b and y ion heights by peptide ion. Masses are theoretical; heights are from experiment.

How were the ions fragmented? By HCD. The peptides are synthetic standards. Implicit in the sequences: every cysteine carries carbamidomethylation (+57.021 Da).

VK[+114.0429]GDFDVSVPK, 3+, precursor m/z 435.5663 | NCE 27
147.113/6 y1|244.166/100 y2|265.171/5 y5^2+|342.214/11 b2|343.234/11 y3|388.682/7 b6^2+|
399.235/2 b3|430.266/63 y4|514.262/14 b4|529.334/22 y5|644.361/11 y6|661.330/17 b5|
776.357/57 b6|791.430/1 y7|875.426/2 b7

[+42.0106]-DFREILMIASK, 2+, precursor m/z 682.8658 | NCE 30
147.113/5 y1|234.145/12 y2|305.182/9 y3|418.266/3 y4|474.236/2 b7^2+|530.778/2 b8^2+|
549.307/2 y5|566.297/1 b9^2+|604.347/100 y10^2+|662.391/1 y6|703.341/2 b5|816.425/5 b6|
904.517/1 y8|947.466/9 b7|1060.550/6 b8|1131.587/7 b9|1218.619/4 b10

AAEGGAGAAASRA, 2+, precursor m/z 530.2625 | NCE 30
143.081/56 b2|246.156/3 y2|272.124/16 b3|302.164/1 y7^2+|329.146/7 b4|333.188/15 y3|
337.683/1 y8^2+|386.167/11 b5|394.704/2 y10^2+|404.225/31 y4|457.204/9 b6|459.225/11 y11^2+|
475.262/58 y5|485.739/5 b12^2+|494.744/6 y12^2+|514.226/4 b7|546.299/25 y6|585.263/4 b8|
603.321/100 y7|656.300/2 b9|674.358/25 y8|731.379/32 y9|788.401/76 y10|917.444/20 y11

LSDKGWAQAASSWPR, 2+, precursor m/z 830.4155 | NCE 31
175.119/14 y1|201.123/7 b2|272.172/16 y2|316.150/4 b3|444.245/7 b4|458.251/7 y3|
501.267/15 b5|545.283/6 y4|632.315/17 y5|672.844/26 y12^2+|687.346/14 b6|703.352/22 y6|
730.357/15 y13^2+|758.383/10 b7|773.873/16 y14^2+|774.389/41 y7|886.442/6 b8|902.448/50 y8|
957.479/4 b9|973.485/76 y9|1159.564/39 y10|1216.586/100 y11|1459.708/14 y13

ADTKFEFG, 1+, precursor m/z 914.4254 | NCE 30
187.071/11 b2|223.108/17 y2|288.119/13 b3|416.214/24 b4|563.282/100 b5|627.314/15 y5|
692.325/63 b6|728.361/18 y6|839.393/17 b7